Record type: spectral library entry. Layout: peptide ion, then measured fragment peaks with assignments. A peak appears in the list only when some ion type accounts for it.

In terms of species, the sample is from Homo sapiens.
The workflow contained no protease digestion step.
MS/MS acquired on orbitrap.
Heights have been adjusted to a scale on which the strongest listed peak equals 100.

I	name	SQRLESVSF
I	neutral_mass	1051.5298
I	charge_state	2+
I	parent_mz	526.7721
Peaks
	120.0808 (95.0) (imm F)
	159.1130 (9.9) (int. SV-CO)
	166.0863 (95.6) (y1)
	187.1073 (5.1) (int. SV)
	216.0980 (10.4) (b2)
	235.1082 (9.6) (y2-H2O)
	253.1185 (50.2) (y2)
	355.1724 (6.7) (b3-NH3)
	372.1992 (10.7) (b3)
	468.2562 (4.0) (b4-NH3)
	485.2838 (5.2) (b4)
	486.2669 (4.1) (int. RLES)
	586.3306 (12.0) (a5)
	614.3243 (29.7) (b5)
	673.3640 (25.1) (a6)
	683.3463 (29.0) (b6-H2O)
	684.3363 (4.1) (b6-NH3)
	701.3578 (67.4) (b6)
	772.4312 (100.0) (a7)
	800.4269 (29.6) (b7)
	859.4656 (28.6) (a8)
	869.4484 (11.2) (b8-H2O)
	887.4602 (11.9) (b8)
Posterior probability: 0.99

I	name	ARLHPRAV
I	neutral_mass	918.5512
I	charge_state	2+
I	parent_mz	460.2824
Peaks
	110.0713 (9.8) (imm H)
	112.0870 (2.3) (imm R-NH3)
	118.0863 (31.4) (y1)
	210.1336 (6.3) (b2-H2O)
	211.1190 (14.0) (b2-NH3)
	228.1458 (3.2) (b2)
	328.1982 (3.5) (y3-NH3)
	341.2302 (2.2) (b3)
	393.2305 (2.6) (b7-NH3^2)
	425.2490 (5.9) (y4-NH3)
	442.2772 (20.7) (y4)
	450.2930 (7.6) (a4)
	478.2883 (20.3) (b4)
	579.3361 (14.7) (y5)
	692.4195 (15.0) (y6)
	714.4183 (14.8) (b6-NH3)
	731.4412 (14.1) (b6)
	831.4937 (5.9) (y7-NH3)
	919.5579 (100.0) (precursor)
Posterior probability: 0.99

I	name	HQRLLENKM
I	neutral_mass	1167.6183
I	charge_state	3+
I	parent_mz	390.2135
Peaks
	110.0713 (100.0) (imm H)
	150.0583 (21.0) (y1)
	243.1459 (3.2) (int. NK)
	266.1252 (7.6) (b2)
	285.1676 (3.5) (int. QR)
	405.1994 (4.7) (b3-NH3)
	422.2260 (22.8) (b3)
	507.3141 (18.2) (a4)
	511.3342 (4.3) (int. QRLL)
	518.2830 (6.6) (b4-NH3)
	535.3098 (21.3) (b4)
	620.3975 (41.0) (a5)
	631.3671 (3.6) (b5-NH3)
	648.3945 (25.6) (b5)
	749.4420 (19.4) (a6)
	777.4385 (41.8) (b6)
	863.4846 (2.4) (a7)
	891.4798 (25.9) (b7)
	1014.5395 (9.4) (y8-NH3)
Posterior probability: 0.99

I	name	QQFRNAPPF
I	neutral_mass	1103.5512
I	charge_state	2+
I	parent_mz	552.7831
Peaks
	120.0808 (40.9) (imm F)
	166.0863 (11.9) (y1)
	239.1138 (17.2) (b2-H2O)
	240.0979 (27.6) (b2-NH3)
	263.1394 (77.6) (y2)
	328.6671 (16.6) (b5-H2O^2)
	360.1919 (52.5) (y3)
	364.1854 (30.3) (b6-H2O^2)
	412.7107 (13.3) (b7-H2O^2)
	657.3094 (52.3) (b5-NH3)
	674.3367 (26.8) (b5)
	717.3784 (100.0) (a6)
	727.3643 (16.8) (b6-H2O)
	728.3461 (54.1) (b6-NH3)
	745.3707 (60.9) (b6)
	848.4412 (21.3) (y7)
Posterior probability: 0.99